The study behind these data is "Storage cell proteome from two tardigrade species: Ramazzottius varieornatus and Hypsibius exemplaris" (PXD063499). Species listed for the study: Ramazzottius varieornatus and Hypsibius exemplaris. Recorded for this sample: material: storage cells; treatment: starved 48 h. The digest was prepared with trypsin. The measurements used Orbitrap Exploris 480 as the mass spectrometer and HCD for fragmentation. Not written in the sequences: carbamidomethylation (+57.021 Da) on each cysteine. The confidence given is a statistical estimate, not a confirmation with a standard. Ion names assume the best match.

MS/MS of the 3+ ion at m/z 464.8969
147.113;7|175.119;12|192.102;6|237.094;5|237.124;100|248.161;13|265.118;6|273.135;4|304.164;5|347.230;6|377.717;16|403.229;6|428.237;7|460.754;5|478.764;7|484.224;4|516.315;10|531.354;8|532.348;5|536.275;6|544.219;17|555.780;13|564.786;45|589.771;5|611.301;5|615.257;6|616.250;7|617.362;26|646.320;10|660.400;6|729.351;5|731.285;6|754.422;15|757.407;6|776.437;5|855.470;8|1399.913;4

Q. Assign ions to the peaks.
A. 175.119 -> y1; 304.164 -> y2; 403.229 -> y3; 516.315 -> y4; 617.362 -> y5; 754.422 -> y6; 377.717 -> y6²⁺; 855.470 -> y7; 428.237 -> y7²⁺; 478.764 -> y8²⁺; 536.275 -> y9²⁺; 564.786 -> y10²⁺; 646.320 -> y11²⁺; 265.118 -> b2; 555.780 -> y10-H2O²⁺; 237.124 -> a2

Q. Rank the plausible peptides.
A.
* TYGDTTHTLVER, probability 99%

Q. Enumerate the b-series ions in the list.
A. b2.